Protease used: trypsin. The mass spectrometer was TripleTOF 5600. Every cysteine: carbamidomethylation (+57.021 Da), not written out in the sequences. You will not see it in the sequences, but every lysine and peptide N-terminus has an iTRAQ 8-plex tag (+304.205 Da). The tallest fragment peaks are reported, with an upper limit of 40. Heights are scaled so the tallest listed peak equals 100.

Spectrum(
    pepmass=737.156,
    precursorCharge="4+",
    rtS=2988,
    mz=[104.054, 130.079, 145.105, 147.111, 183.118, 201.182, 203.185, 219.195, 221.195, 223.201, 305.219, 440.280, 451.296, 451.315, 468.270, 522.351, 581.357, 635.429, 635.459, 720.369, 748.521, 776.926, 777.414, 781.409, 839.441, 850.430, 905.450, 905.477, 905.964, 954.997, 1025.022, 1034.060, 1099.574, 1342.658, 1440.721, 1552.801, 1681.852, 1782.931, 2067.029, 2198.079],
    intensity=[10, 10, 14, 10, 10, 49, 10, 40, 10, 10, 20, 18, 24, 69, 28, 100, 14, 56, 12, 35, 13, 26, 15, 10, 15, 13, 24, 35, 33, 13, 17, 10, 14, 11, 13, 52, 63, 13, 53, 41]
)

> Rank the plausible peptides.
YLEEERPFAIEQVTGMLLAK
How sure: confident

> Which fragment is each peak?
y1 451.32
y2 522.35
y3 635.43
y4 748.52
y5²⁺ 440.28
b1 468.27
b2 581.36
b4 839.44
b9²⁺ 720.37
b10 1552.80
b10²⁺ 776.93
b11 1681.85
b12²⁺ 905.48
b13²⁺ 955.00
b15 2067.03
b16 2198.08
b16²⁺ 1099.57
b15-H2O²⁺ 1025.02
imm M 104.05